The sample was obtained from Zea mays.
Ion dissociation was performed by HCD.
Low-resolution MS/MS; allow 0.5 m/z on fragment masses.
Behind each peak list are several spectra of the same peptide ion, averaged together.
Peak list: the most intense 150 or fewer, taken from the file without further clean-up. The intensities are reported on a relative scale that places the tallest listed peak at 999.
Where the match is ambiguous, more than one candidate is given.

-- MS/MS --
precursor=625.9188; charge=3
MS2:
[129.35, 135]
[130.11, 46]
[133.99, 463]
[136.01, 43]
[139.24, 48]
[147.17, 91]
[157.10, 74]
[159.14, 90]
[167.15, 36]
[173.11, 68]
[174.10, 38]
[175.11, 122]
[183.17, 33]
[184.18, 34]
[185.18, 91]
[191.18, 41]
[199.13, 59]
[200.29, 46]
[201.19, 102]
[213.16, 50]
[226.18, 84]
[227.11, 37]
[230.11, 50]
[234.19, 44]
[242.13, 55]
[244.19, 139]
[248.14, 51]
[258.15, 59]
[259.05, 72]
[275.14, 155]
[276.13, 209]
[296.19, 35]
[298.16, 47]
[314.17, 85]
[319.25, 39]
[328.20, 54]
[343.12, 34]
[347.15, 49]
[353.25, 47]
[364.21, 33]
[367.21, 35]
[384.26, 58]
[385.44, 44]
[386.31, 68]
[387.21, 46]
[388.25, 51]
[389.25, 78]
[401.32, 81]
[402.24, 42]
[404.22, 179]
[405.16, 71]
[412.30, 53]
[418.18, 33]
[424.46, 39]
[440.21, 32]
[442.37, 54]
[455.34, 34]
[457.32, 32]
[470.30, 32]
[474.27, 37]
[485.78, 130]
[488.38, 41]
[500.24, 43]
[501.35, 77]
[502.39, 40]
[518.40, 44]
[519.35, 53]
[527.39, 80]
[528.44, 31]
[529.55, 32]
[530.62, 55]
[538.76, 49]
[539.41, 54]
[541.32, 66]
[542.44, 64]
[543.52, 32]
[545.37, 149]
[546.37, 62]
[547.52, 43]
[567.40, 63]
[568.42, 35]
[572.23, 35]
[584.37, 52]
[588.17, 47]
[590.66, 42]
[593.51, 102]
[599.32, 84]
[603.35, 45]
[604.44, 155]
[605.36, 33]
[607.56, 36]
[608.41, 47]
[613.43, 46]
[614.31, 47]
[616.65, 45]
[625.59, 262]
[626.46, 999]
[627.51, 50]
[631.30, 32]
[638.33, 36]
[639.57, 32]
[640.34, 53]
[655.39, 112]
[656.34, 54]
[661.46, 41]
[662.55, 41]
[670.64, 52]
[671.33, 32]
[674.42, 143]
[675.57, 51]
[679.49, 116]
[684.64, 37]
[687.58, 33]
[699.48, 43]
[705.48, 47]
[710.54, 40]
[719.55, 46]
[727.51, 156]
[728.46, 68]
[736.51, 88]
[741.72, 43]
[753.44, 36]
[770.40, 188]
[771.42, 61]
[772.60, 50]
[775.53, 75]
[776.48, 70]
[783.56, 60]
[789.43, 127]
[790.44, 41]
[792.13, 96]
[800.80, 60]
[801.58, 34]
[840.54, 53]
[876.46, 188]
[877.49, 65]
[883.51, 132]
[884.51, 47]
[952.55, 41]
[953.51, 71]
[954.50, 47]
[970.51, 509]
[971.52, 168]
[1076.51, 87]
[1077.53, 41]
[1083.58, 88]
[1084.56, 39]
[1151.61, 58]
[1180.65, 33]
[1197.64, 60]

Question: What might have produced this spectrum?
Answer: DC[Carbamidomethyl]ENC[Carbamidomethyl]NISLDNHC[Carbamidomethyl]PK (0.99)

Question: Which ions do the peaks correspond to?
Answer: y1+ = 147.17; y2+ = 244.19; y3+ = 404.22; y4+ = 541.32; y5+ = 655.39; y6+ = 770.40; y7+ = 883.51; y7++ = 442.37; y8+ = 970.51; y8++ = 485.78; y9+ = 1083.58; y10+ = 1197.64; y10++ = 599.32; y11++ = 679.49; y12++ = 736.51; b2+ = 276.13; y2-H2O+ = 226.18; y5-NH3+ = 638.33; y6-NH3+ = 753.44; b2-H2O+ = 258.15; a2+ = 248.14; y5+ isotope = 656.34; y6+ isotope = 771.42; y7+ isotope = 884.51; y8+ isotope = 971.52; y9+ isotope = 1084.56

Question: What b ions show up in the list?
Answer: b2.

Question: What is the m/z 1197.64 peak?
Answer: It is y10+ at m/z 1197.64: the last 10 residues (NISLDNHCPK), charge 1+.

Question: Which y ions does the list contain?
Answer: y1, y2, y3, y4, y5, y6, y7, y8, y9, y10, y11 and y12.